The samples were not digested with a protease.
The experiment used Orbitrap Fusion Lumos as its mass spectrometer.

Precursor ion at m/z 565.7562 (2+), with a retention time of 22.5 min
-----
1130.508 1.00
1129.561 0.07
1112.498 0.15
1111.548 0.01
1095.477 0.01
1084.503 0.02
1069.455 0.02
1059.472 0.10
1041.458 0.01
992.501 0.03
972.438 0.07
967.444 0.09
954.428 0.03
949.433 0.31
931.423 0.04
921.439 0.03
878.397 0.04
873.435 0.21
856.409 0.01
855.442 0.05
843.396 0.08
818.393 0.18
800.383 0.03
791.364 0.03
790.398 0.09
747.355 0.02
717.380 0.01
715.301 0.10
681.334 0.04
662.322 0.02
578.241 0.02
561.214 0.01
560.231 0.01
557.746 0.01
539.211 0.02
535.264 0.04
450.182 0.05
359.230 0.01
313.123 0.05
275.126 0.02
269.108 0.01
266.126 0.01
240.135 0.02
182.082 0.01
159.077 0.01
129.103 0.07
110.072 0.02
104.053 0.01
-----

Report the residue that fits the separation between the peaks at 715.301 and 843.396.
They sit 128.095 apart, and that matches lysine (K) (residue mass 128.095).

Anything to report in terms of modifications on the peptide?
No, there is none to report.

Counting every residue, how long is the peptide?
The peptide has 9 residues.

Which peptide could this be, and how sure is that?
ASEKHQHMY 99%

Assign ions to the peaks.
1130.508  prec
949.433  b8
818.393  b7
1059.472  y8
715.301  y5
790.398  a7
843.396  y6
972.438  y7
450.182  y3
313.123  y2
681.334  b6
535.264  b5-H2O
931.423  b8-H2O
921.439  a8
954.428  y7-H2O
800.383  b7-H2O
578.241  y4
110.072  imm H
159.077  b2
104.053  imm M
182.082  y1
1041.458  y8-H2O
560.231  y4-H2O
561.214  y4-NH3

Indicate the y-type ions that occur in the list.
y1, y2, y3, y4, y5, y6, y7 and y8.